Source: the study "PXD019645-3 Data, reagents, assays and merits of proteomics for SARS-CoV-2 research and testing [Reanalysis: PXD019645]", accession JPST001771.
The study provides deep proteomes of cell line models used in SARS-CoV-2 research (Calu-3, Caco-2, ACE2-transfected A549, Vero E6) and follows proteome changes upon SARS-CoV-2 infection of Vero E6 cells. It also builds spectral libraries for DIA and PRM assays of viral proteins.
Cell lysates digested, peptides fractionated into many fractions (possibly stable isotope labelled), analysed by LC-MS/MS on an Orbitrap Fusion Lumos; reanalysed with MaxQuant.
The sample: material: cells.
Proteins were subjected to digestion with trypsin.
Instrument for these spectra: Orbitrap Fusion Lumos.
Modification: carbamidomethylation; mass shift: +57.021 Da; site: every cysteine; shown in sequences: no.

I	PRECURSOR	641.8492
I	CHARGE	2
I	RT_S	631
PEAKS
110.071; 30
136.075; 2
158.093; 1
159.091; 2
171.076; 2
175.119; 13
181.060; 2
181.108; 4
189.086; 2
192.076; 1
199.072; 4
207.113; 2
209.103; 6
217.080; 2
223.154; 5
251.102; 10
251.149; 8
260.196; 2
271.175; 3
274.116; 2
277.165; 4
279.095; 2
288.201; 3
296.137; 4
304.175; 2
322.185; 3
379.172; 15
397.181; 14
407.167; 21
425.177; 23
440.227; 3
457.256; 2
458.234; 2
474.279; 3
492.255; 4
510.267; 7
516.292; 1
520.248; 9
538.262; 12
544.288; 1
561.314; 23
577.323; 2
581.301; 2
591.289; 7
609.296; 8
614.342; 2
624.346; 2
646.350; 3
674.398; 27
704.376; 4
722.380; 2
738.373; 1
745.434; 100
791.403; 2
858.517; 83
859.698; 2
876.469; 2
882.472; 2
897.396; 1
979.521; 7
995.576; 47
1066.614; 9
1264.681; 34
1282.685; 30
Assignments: H immonium 110.07 | y(1)-NH3+ 158.09 | W immonium 159.09 | y(1)+ 175.12 | int(AH-CO) 181.11 | a(2)+ 189.09 | b(2)-H2O+ 199.07 | int(AH) 209.10 | b(2)+ 217.08 | int(HL-CO) 223.15 | int(HL) 251.15 | y(2)-NH3+ 271.18 | int(SW) 274.12 | y(2)+ 288.20 | int(SAH) 296.14 | int(AHL) 322.19 | a(4)+ 397.18 | b(4)-H2O+ 407.17 | b(4)+ 425.18 | y(3)-NH3+ 457.26 | y(3)+ 474.28 | a(5)+ 510.27 | b(5)-H2O+ 520.25 | b(5)+ 538.26 | y(4)-NH3+ 544.29 | y(4)+ 561.31 | y(10)++ 577.32 | a(6)+ 581.30 | b(6)-H2O+ 591.29 | b(6)+ 609.30 | y(5)+ 674.40 | b(7)-H2O+ 704.38 | b(7)+ 722.38 | y(6)+ 745.43 | b(8)-H2O+ 791.40 | y(7)+ 858.52 | y(8)+ 995.58 | y(9)+ 1066.61 | precursor+ 1282.69
Peptide call: ESAHLAISWLR, 99%
PTMs: none
Elemental formula: C58H91N17O16
Calculated monoisotopic mass: 1281.6830 Da
Precursor mass error: +0.7 ppm
Share of listed intensity explained: 83%
Bonds covered: 10 of 10
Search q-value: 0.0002
Neutral mass: 1281.684 Da